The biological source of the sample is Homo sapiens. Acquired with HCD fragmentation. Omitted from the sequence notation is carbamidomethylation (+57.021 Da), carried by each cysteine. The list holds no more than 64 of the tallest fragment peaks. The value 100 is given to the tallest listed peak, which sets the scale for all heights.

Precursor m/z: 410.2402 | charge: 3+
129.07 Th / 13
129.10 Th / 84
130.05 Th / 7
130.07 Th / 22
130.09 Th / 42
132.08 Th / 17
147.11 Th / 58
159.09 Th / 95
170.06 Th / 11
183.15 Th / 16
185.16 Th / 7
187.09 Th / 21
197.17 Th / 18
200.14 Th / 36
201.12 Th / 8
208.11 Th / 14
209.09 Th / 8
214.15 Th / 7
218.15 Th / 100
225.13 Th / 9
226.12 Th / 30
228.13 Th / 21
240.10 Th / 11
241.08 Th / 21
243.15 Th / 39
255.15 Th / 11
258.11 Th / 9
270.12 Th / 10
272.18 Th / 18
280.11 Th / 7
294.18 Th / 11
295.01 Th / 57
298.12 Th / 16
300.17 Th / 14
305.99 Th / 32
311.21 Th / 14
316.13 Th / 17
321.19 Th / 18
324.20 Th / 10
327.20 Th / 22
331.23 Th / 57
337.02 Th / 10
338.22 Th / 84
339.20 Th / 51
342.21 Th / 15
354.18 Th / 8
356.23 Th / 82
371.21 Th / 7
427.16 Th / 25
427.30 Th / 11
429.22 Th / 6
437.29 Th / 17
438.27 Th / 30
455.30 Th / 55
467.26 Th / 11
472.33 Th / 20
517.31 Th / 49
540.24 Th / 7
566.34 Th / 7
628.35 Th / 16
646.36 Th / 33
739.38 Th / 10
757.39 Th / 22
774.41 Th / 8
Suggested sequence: KNLVQEWLAK
Probability: 99%
Elemental formula: C57H93N15O15 | Calculated monoisotopic mass: 1227.6976 Da | Error: +1.0 ppm | Share of listed intensity explained: 72% | Neutral mass: 1227.699 Da | Order not fixed by the main ion series: K1-N2
Peak identities:
- 147.11: y1+
- 218.15: y2+
- 331.23: y3+
- 517.31: y4+
- 646.36: y5+
- 774.41: y6+
- 243.15: b2+
- 356.23: b3+
- 455.30: b4+
- 129.10: y1-H2O+
- 130.09: y1-NH3+
- 200.14: y2-H2O+
- 201.12: y2-NH3+
- 628.35: y5-H2O+
- 757.39: y6-NH3+
- 225.13: b2-H2O+
- 226.12: b2-NH3+
- 338.22: b3-H2O+
- 339.20: b3-NH3+
- 437.29: b4-H2O+
- 438.27: b4-NH3+
- 566.34: b5-NH3+
- 427.30: a4+
- 228.13: NL internal
- 240.10: QE-H2O internal
- 258.11: QE internal
- 272.18: WL-CO internal
- 298.12: EW-H2O internal
- 300.17: WL internal
- 316.13: EW internal
- 327.20: NLV internal
- 371.21: WLA internal
- 429.22: EWL internal
- 159.09: W immonium